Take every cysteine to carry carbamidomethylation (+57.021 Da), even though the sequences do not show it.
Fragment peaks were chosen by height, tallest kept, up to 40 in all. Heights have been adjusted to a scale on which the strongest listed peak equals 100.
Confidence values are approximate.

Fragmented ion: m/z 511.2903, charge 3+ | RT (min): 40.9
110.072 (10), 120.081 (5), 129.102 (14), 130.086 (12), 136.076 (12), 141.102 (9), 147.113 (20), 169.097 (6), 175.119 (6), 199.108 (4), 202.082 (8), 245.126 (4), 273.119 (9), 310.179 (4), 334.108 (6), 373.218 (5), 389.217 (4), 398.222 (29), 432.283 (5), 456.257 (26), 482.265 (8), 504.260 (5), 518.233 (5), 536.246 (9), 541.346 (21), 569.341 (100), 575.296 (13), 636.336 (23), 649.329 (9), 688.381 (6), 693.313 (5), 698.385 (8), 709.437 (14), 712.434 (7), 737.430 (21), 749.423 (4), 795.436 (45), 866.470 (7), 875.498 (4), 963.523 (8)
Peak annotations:
147.113,y1 +K
432.283,y4 +TAI
698.385,y6 +EH
795.436,y7 +P
398.222,y7++
866.470,y8 +A
688.381,y13++
456.257,b4
569.341,b5 +L
737.430,b7 +PA
963.523,b9 +PE
482.265,b9++
129.102,y1-H2O
130.086,y1-NH3
389.217,y7-H2O++
541.346,a5
709.437,a7
141.102,internal PA-CO
169.097,internal PA
536.246,internal PEHTA
649.329,internal PEHTAI
110.072,imm. H
Putative peptide: RLEGLPAPEHTAIK, 99%
Modified residues: none
Chemical formula: C68H114N20O20
Precursor mass error: -1.8 ppm
Matched intensity: 75%
Residues whose order the peaks leave open: L2-G4, T11-I13

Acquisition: The biological source of the sample is Methylocystis hydrogenophila. The sample: strain: SC2; material: cells. Proteins were subjected to digestion with trypsin. Tandem mass spectra were obtained on Q Exactive.